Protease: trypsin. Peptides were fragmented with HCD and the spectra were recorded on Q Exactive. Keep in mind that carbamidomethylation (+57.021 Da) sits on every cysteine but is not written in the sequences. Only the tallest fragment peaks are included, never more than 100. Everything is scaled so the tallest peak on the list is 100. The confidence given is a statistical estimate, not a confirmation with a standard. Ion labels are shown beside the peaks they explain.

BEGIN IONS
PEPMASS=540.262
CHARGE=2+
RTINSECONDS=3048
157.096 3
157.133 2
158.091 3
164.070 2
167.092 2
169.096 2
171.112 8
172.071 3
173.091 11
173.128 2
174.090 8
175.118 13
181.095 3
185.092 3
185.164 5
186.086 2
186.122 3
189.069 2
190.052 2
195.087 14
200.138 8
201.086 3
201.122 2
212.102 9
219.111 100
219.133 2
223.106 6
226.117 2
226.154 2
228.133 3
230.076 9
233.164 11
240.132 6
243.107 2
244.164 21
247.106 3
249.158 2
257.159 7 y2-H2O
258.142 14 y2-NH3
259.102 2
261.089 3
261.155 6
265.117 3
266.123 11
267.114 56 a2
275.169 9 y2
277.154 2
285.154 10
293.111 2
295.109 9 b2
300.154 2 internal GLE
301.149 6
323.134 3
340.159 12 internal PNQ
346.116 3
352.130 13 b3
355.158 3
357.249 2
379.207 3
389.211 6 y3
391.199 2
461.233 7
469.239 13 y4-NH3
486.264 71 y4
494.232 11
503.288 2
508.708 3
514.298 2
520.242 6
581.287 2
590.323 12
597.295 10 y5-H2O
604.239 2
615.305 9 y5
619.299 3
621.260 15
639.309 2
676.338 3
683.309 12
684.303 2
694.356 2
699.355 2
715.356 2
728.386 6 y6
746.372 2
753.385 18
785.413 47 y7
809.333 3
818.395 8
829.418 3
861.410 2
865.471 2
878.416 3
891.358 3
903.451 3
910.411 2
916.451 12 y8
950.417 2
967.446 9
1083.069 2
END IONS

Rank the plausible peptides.
YMGLEPNQK
Conf.: 99%
Runners-up: none in contention

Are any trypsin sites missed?
It has none.

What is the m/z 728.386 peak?
The peak at m/z 728.386 belongs to y6, i.e. the last 6 residues (LEPNQK), charge 1+.

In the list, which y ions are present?
y2, y3, y4, y5, y6, y7 and y8.